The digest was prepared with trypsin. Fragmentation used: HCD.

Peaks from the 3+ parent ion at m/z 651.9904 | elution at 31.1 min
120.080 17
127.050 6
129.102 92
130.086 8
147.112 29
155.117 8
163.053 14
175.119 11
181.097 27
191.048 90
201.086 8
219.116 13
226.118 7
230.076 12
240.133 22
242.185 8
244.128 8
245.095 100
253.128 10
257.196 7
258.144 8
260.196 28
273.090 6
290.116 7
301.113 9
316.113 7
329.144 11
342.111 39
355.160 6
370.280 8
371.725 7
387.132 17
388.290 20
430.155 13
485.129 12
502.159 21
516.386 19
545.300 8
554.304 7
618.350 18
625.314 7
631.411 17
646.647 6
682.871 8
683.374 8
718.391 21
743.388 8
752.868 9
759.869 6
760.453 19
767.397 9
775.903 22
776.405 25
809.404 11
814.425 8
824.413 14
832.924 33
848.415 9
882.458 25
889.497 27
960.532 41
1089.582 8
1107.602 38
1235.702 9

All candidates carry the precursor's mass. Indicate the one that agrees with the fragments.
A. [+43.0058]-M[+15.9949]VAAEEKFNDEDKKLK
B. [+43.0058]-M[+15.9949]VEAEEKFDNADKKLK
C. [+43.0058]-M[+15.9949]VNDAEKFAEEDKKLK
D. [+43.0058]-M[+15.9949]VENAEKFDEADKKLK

[+43.0058]-M[+15.9949]VNDAEKFAEEDKKLK, option C. In terms of matched b and y ions, the counts are 10 for A, 9 for B, 19 for C and 9 for D.

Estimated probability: 99%
Identified fragments:
120.080: imm F
129.102: y1-H2O
130.086: y1-NH3
147.112: y1
163.053: a1
191.048: b1
201.086: internal-AE
226.118: b2-CH4SO
230.076: internal-ND
240.133: internal-EK-H2O
242.185: y2-H2O
244.128: internal-DK
257.196: internal-KK
258.144: internal-EK
260.196: y2
290.116: b2
301.113: internal-NDA
316.113: internal-DAE
329.144: internal-VND
370.280: y3-H2O
371.725: y6-H2O²⁺
387.132: b3-NH3
388.290: y3
430.155: internal-NDAE
502.159: b4-NH3
516.386: y4
545.300: y9-H2O²⁺
554.304: y9²⁺
618.350: y10²⁺
631.411: y5
682.871: y11²⁺
683.374: y11²⁺ M+1
718.391: y12²⁺
760.453: y6
767.397: y13-NH3²⁺
775.903: y13²⁺
776.405: y13²⁺ M+1
824.413: y14-NH3²⁺
832.924: y14²⁺
882.458: y15²⁺
889.497: y7
960.532: y8
1089.582: y9-H2O
1107.602: y9
1235.702: y10